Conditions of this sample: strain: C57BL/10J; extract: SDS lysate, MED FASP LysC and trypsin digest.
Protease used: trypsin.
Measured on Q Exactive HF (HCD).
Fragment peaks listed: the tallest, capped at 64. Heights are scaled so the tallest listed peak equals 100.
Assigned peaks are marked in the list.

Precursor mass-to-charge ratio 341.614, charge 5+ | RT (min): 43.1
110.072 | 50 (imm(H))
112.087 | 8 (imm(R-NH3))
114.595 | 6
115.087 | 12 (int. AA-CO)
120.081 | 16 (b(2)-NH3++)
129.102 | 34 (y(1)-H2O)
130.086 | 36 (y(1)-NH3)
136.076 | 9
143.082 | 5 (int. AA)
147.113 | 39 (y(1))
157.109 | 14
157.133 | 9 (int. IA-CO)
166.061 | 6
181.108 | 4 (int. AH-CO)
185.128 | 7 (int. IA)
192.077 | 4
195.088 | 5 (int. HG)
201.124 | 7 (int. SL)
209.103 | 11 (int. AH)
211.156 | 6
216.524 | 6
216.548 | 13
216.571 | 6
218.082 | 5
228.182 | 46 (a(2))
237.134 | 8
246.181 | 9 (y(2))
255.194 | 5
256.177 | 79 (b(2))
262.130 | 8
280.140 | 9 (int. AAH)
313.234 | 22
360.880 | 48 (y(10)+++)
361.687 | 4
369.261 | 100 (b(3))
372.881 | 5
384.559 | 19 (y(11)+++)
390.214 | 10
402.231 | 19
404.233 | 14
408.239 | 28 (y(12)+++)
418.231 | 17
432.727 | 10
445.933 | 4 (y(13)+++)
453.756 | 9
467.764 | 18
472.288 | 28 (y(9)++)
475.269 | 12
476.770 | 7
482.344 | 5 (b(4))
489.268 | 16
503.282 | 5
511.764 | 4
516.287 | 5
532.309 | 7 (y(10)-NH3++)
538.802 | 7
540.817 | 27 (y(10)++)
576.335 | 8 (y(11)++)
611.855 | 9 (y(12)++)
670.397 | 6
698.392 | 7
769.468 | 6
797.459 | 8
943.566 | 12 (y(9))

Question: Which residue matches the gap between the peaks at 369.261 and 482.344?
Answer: The interval measures 113.083 and matches leucine or isoleucine (L/I), residue mass 113.084.

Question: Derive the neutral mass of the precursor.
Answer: 1703.034 Da. Working: subtract the proton mass 1.00728 from the m/z, then multiply by 5.

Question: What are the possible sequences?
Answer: RVLIAAHGNSLRGIVK
Est. probability: 0.99

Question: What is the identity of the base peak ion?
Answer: The identity of the m/z 369.261 peak is b(3): the first 3 residues (RVL), charge 1+.

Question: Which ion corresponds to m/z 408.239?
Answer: The signal at m/z 408.239 is annotated y(12)+++: the last 12 residues (AAHGNSLRGIVK), charge 3+.